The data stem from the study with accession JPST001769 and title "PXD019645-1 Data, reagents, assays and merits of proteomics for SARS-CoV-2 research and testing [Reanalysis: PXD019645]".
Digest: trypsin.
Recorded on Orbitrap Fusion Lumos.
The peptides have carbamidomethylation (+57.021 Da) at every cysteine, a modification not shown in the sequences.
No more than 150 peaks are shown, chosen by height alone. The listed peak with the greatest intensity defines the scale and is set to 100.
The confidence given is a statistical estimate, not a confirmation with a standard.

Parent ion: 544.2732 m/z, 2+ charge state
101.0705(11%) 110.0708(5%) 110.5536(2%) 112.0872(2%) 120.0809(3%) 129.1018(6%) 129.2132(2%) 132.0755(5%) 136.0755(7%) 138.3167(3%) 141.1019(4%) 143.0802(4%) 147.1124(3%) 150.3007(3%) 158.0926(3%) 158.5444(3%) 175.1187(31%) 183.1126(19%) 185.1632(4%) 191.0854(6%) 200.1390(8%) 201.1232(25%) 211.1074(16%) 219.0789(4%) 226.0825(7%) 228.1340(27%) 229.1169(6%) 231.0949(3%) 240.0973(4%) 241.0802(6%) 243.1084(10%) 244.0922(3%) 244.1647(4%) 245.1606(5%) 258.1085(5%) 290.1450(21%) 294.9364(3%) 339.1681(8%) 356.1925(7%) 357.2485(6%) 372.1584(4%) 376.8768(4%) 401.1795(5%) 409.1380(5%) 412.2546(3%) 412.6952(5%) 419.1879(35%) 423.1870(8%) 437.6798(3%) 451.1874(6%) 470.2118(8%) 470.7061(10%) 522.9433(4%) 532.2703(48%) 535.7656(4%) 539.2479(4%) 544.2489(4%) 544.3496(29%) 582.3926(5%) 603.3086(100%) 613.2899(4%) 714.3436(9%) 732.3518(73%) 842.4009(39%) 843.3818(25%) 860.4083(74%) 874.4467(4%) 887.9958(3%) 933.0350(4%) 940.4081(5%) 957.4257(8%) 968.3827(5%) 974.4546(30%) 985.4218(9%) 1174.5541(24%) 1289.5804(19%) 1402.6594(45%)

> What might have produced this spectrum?
1. LNQEALEDR | 99%

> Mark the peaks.
101.0705	imm Q
112.0872	imm R-NH3
158.0926	y1-NH3
175.1187	y1
200.1390	a2
211.1074	b2-NH3
228.1340	b2
240.0973	int(QE-H2O)
243.1084	int(NQ)
258.1085	int(QE)
290.1450	y2
339.1681	b3-NH3
356.1925	b3
401.1795	y3-H2O
419.1879	y3
532.2703	y4
539.2479	b5-NH3
603.3086	y5
714.3436	y6-H2O
732.3518	y6
842.4009	y7-H2O
843.3818	y7-NH3
860.4083	y7
957.4257	y8-NH3
974.4546	y8